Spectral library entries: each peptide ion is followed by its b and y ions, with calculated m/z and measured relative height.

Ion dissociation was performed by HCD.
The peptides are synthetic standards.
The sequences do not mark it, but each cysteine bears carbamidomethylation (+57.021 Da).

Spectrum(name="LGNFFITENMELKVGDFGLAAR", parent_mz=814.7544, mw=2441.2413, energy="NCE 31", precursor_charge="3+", ions=[(171.113, 13, "b2"), (175.119, 11, "y1"), (246.156, 4, "y2"), (285.156, 53, "b3"), (317.193, 6, "y3"), (432.224, 15, "b4"), (487.299, 6, "y5"), (517.293, 7, "y10^2+"), (573.835, 5, "y11^2+"), (579.293, 10, "b5"), (634.367, 37, "y6"), (638.356, 4, "y12^2+"), (692.377, 4, "b6"), (703.877, 5, "y13^2+"), (749.394, 8, "y7"), (760.898, 18, "y14^2+"), (769.390, 2, "b13^2+"), (793.424, 5, "b7"), (806.416, 68, "y8"), (825.419, 21, "y15^2+"), (875.943, 100, "y16^2+"), (905.484, 51, "y9"), (932.485, 84, "y17^2+"), (1006.019, 78, "y18^2+"), (1033.579, 27, "y10"), (1079.554, 23, "y19^2+"), (1136.575, 5, "y20^2+"), (1146.663, 19, "y11"), (1165.086, 11, "y21^2+"), (1275.706, 12, "y12"), (1406.746, 4, "y13"), (1520.789, 4, "y14"), (1649.832, 3, "y15"), (1750.879, 3, "y16")])

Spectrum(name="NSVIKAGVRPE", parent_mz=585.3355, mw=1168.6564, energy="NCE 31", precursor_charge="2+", ions=[(148.060, 5, "y1"), (202.082, 32, "b2"), (245.113, 15, "y2"), (301.151, 86, "b3"), (378.722, 17, "y7^2+"), (401.214, 7, "y3"), (414.235, 15, "b4"), (435.264, 15, "y8^2+"), (463.283, 10, "b9^2+"), (484.798, 17, "y9^2+"), (500.283, 4, "y4"), (511.809, 1, "b10^2+"), (528.314, 18, "y10^2+"), (542.330, 1, "b5"), (557.304, 48, "y5"), (613.367, 12, "b6"), (628.341, 100, "y6"), (670.388, 1, "b7"), (756.436, 94, "y7"), (769.457, 1, "b8"), (869.520, 72, "y8"), (925.558, 5, "b9"), (968.589, 10, "y9"), (1055.621, 1, "y10")])

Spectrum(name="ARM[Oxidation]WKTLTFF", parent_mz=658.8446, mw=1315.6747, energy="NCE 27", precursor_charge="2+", ions=[(166.086, 100, "y1"), (228.146, 18, "b2"), (313.155, 96, "y2"), (345.181, 15, "b5^2+"), (375.181, 7, "b3"), (395.705, 13, "b6^2+"), (414.202, 19, "y3"), (452.247, 25, "b7^2+"), (502.771, 47, "b8^2+"), (545.276, 18, "y8^2+"), (561.260, 30, "b4"), (576.305, 88, "b9^2+"), (689.355, 37, "b5"), (790.403, 33, "b6"), (903.487, 60, "b7"), (1004.535, 34, "b8")])

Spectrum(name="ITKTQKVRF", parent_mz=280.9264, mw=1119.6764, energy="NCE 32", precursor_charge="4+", ions=[(166.086, 5, "y1"), (322.187, 47, "y2"), (389.732, 12, "y6^2+"), (421.256, 100, "y3"), (453.780, 17, "y7^2+"), (549.351, 82, "y4"), (677.409, 37, "y5"), (778.457, 41, "y6")])

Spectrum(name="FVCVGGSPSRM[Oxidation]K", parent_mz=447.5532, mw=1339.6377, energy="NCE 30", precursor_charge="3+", ions=[(147.113, 9, "y1"), (247.144, 27, "b2"), (294.148, 3, "y2"), (317.671, 21, "y5^2+"), (361.187, 7, "y6^2+"), (389.697, 6, "y7^2+"), (407.175, 13, "b3"), (418.208, 53, "y8^2+"), (450.249, 2, "y3"), (467.742, 32, "y9^2+"), (506.243, 4, "b4"), (537.281, 5, "y4"), (547.758, 88, "y10^2+"), (597.292, 16, "y11^2+"), (634.334, 45, "y5"), (707.318, 7, "b7"), (721.366, 10, "y6"), (778.388, 14, "y7"), (835.409, 100, "y8"), (934.477, 12, "y9")])

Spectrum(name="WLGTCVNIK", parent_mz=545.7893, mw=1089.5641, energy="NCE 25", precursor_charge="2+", ions=[(147.113, 3, "y1"), (260.197, 1, "y2"), (300.171, 23, "b2"), (357.192, 2, "b3"), (367.697, 1, "y6^2+"), (374.240, 4, "y3"), (396.208, 1, "y7^2+"), (452.750, 1, "y8^2+"), (458.240, 1, "b4"), (473.308, 2, "y4"), (633.339, 6, "y5"), (717.339, 1, "b6"), (734.387, 8, "y6"), (791.408, 100, "y7"), (831.382, 1, "b7"), (904.492, 20, "y8"), (944.466, 1, "b8")])

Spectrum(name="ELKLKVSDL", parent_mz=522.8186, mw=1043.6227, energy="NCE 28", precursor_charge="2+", ions=[(132.102, 29, "y1"), (243.134, 14, "b2"), (247.129, 40, "y2"), (334.161, 21, "y3"), (371.229, 6, "b3"), (401.755, 69, "y7^2+"), (433.229, 8, "y4"), (457.271, 93, "b8^2+"), (458.297, 62, "y8^2+"), (484.313, 13, "b4"), (561.324, 59, "y5"), (612.408, 6, "b5"), (674.408, 100, "y6"), (711.476, 12, "b6"), (798.508, 9, "b7"), (802.503, 88, "y7"), (913.535, 21, "b8")])

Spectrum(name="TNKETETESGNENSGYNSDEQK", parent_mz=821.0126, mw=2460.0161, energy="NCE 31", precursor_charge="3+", ions=[(147.113, 17, "y1"), (216.098, 20, "b2"), (275.171, 19, "y2"), (344.193, 11, "b3"), (404.214, 16, "y3"), (473.235, 23, "b4"), (510.728, 5, "b9^2+"), (514.220, 5, "y9^2+"), (519.241, 25, "y4"), (574.283, 18, "b5"), (596.260, 10, "b11^2+"), (606.273, 47, "y5"), (660.781, 20, "b12^2+"), (703.326, 35, "b6"), (720.316, 86, "y6"), (761.319, 10, "b14^2+"), (789.829, 7, "b15^2+"), (804.373, 20, "b7"), (883.379, 42, "y7"), (933.416, 26, "b8"), (940.401, 100, "y8"), (1020.448, 13, "b9"), (1027.433, 71, "y9"), (1029.412, 11, "b19^2+"), (1077.469, 13, "b10"), (1123.470, 10, "y20^2+"), (1141.476, 55, "y10"), (1191.512, 14, "b11"), (1270.518, 10, "y11"), (1320.555, 13, "b12")])

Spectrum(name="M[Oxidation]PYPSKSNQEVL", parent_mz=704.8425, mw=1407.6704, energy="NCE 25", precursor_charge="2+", ions=[(132.102, 11, "y1"), (231.170, 39, "y2"), (245.095, 64, "b2"), (360.213, 6, "y3"), (408.159, 100, "b3"), (461.210, 2, "b8^2+"), (525.240, 4, "b9^2+"), (582.798, 9, "y10^2+"), (589.761, 35, "b10^2+"), (592.244, 7, "b5"), (639.295, 31, "b11^2+"), (720.339, 4, "b6"), (817.441, 3, "y7"), (904.473, 3, "y8"), (1001.526, 62, "y9"), (1049.472, 5, "b9"), (1164.589, 8, "y10"), (1178.515, 11, "b10")])